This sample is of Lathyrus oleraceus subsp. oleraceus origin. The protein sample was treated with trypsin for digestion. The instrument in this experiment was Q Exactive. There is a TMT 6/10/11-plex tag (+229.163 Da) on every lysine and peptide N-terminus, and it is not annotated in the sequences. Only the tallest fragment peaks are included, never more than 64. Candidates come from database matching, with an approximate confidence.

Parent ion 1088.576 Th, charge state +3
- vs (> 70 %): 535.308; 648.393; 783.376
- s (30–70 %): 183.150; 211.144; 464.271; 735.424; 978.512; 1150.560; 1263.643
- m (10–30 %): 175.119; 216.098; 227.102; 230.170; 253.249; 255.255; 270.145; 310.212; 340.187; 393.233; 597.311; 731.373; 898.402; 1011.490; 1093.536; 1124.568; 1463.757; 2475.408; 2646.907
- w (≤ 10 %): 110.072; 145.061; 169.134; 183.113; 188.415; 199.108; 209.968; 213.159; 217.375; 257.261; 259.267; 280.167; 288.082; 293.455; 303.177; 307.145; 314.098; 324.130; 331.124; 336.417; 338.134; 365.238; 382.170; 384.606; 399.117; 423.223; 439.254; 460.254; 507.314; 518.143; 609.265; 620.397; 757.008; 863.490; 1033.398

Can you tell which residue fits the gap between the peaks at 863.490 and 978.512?
Delta = 115.022; match: aspartate (D) (residue mass 115.027).

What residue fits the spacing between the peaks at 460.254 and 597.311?
Gap: 137.057 | Match: histidine (H) | Residue mass: 137.059

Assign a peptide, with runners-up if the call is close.
1) YAAISQDN[+0.9840]GLVPIVEPEILLDGEHGIDR, probability 0.99

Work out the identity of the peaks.
m/z 110.072: immonium H
m/z 175.119: y1
m/z 183.150: int PI-CO
m/z 199.108: int EP-CO
m/z 211.144: int PI
m/z 213.159: int LV
m/z 216.098: int SQ
m/z 227.102: int EP
m/z 230.170: intact tag
m/z 288.082: int DN[+0.9840]G
m/z 310.212: int LVP
m/z 324.130: int GEH
m/z 331.124: int SQD
m/z 340.187: int PEI
m/z 365.238: a1
m/z 393.233: b1
m/z 439.254: int PIVE
m/z 460.254: y4
m/z 464.271: b2
m/z 507.314: a3
m/z 535.308: b3
m/z 597.311: y5
m/z 620.397: a4
m/z 648.393: b4
m/z 735.424: b5
m/z 783.376: y7
m/z 863.490: b6
m/z 898.402: y8
m/z 978.512: b7
m/z 1011.490: y9
m/z 1093.536: b8
m/z 1124.568: y10
m/z 1150.560: b9
m/z 1263.643: b10
m/z 1463.757: y13